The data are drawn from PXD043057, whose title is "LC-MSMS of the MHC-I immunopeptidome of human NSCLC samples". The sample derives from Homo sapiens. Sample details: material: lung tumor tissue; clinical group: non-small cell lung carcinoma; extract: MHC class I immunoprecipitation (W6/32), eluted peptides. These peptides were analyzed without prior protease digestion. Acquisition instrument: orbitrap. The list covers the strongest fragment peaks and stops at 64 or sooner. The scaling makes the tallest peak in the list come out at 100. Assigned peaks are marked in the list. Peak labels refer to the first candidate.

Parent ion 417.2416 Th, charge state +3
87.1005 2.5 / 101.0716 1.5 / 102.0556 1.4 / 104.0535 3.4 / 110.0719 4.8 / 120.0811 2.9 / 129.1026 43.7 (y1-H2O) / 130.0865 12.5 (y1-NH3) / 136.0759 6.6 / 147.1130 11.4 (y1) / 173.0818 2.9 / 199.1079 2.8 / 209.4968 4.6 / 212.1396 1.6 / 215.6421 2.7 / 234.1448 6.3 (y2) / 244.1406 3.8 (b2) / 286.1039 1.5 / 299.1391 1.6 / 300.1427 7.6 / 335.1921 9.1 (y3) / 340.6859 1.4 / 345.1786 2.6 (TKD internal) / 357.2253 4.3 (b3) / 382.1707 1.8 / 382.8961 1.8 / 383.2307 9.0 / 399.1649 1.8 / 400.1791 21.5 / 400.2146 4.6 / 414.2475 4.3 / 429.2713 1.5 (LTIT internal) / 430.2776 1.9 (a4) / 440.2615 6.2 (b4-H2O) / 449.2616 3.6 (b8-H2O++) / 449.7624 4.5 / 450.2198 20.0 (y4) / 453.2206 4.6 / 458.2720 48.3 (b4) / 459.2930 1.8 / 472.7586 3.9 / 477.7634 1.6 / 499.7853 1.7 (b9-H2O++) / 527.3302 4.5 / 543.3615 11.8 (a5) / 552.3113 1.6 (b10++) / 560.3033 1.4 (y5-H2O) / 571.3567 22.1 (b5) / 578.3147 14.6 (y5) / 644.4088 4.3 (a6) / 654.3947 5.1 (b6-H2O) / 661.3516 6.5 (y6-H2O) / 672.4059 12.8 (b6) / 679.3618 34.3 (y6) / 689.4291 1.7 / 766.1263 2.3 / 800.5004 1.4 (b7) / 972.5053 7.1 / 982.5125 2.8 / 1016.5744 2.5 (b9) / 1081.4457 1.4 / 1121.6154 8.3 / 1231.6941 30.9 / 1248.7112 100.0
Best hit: SRLTITKDTSK, 0.99
PTMs: none
Molecular formula: C52H96N16O19
Calculated mass: 1248.7038 Da
Mass error: -0.6 ppm
Intensity explained: 52%
Taxon: Homo sapiens
Residues the ladder does not order: S1-R2